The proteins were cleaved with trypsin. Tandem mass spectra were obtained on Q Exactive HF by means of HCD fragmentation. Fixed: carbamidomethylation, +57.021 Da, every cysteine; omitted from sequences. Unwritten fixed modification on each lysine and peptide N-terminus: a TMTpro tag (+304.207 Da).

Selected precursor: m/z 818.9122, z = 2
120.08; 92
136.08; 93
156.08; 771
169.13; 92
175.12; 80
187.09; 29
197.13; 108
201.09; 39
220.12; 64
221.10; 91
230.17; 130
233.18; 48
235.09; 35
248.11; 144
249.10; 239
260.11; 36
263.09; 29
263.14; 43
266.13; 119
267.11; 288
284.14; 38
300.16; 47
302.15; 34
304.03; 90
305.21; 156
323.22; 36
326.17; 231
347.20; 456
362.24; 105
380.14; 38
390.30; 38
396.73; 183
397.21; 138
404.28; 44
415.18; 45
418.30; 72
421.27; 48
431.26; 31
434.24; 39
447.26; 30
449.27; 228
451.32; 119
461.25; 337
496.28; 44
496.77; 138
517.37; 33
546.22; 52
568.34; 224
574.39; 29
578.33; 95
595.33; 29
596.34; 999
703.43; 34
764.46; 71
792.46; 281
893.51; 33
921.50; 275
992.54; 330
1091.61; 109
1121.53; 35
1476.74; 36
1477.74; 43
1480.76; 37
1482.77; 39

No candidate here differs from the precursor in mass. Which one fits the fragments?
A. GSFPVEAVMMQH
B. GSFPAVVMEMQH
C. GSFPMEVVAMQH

Best fit: A

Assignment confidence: 99%
Annotated peaks: 596.34 (b3) | 156.08 (y1) | 992.54 (b7) | 267.11 (y2-NH3) | 792.46 (b5) | 921.50 (b6) | 326.17 (int(PVE)) | 449.27 (b2) | 568.34 (a3) | 305.21 (whole tag) | 397.21 (int(PVEA)) | 266.13 (y2-H2O) | 1091.61 (b8) | 197.13 (int(PV)) | 362.24 (b1) | 578.33 (b3-H2O) | 169.13 (int(PV-CO)) | 120.08 (immonium F) | 764.46 (a5) | 546.22 (y4) | 421.27 (a2) | 300.16 (int(VEA)) | 415.18 (y3) | 496.28 (int(PVEAV)) | 201.09 (int(EA)) | 284.14 (y2) | 260.11 (int(MQ)) | 235.09 (int(MM-CO)) | 302.15 (int(AVM)) | 893.51 (a6) | 431.26 (b2-H2O) | 263.09 (int(MM))